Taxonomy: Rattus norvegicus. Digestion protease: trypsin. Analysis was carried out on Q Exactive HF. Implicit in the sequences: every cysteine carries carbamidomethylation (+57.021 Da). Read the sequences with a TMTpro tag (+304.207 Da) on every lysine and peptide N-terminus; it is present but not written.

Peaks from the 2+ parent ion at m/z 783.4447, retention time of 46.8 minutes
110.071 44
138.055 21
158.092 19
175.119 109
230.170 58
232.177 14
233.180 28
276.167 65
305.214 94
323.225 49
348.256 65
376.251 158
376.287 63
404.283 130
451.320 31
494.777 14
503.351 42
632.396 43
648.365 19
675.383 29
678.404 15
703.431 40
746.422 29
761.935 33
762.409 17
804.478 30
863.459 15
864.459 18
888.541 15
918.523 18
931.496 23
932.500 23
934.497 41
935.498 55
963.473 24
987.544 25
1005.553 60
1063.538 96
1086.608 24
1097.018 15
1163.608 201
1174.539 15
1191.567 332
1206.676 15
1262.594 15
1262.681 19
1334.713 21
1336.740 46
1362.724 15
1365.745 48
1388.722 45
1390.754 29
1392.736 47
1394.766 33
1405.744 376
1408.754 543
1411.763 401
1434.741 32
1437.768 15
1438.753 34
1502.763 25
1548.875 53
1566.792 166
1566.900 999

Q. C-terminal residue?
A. Arginine (R)

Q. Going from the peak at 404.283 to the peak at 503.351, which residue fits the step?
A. With a residue mass of 99.068, valine (V) matches the gap of 99.068.

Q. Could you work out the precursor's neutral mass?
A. It is 1564.875 Da, since (m/z − 1.00728) × 2 gives that value.

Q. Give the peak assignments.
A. b1 = 404.283, y1 = 175.119, y10 = 1063.538, tag ion = 305.214, a1 = 376.287, b7 = 1005.553, b3 = 632.396, b2 = 503.351, y9 = 934.497, b4 = 703.431, b5 = 804.478, b7-H2O = 987.544, b8-H2O = 1086.608, y1-NH3 = 158.092, y6 = 648.365, b6 = 918.523, y7 = 762.409, y8 = 863.459

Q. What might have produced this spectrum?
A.
  VVEATNSVTSVR (99%)

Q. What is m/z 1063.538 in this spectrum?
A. Assignment for m/z 1063.538: y10, i.e. the last 10 residues (EATNSVTSVR), charge 1+.